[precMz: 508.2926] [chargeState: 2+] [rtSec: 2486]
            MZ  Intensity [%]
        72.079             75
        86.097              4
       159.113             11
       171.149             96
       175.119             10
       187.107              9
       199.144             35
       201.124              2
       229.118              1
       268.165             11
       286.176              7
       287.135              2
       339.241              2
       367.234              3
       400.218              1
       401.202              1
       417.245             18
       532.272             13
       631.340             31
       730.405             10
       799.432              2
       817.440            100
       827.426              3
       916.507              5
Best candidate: VVSVVDLER
How sure: almost certain
Formula: C44H78N12O15
Mass error: -0.3 ppm
Share of listed intensity explained: 99%
Cleavages seen: 7 of 8
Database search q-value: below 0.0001
From protein: Uncharacterized protein (SMACR_01542, A0A8S9A5C1)
Position in protein: 238-246
Neutral mass: 1014.571 Da
Marked peaks:
| m/z | ion |
|---|---|
| 175.119 | y(1) |
| 417.245 | y(3) |
| 532.272 | y(4) |
| 631.340 | y(5) |
| 730.405 | y(6) |
| 817.440 | y(7) |
| 916.507 | y(8) |
| 199.144 | b(2) |
| 286.176 | b(3) |
| 287.135 | y(2)-NH3 |
| 400.218 | y(3)-NH3 |
| 799.432 | y(7)-H2O |
| 268.165 | b(3)-H2O |
| 367.234 | b(4)-H2O |
| 171.149 | a(2) |
| 159.113 | int(VS-CO) |
| 187.107 | int(VS) |
| 201.124 | int(DL-CO) |
| 229.118 | int(DL) |
| 401.202 | int(SVVD) |
| 72.079 | imm. V |
| 86.097 | imm. L/I |

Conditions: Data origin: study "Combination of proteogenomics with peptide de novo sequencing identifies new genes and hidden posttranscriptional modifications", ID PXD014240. The sample under study is from Sordaria macrospora. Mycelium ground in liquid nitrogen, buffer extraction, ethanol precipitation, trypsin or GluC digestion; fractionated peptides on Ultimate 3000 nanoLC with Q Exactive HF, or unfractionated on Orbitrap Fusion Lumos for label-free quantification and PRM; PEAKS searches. Experimental condition: strain: R19027 (wild type); genotype: wild type; genome: PRJNA391581; material: mycelium; time: 7 days; medium: BMM liquid medium; method: trypsin digestion, pH 8. The enzyme used for digestion was trypsin.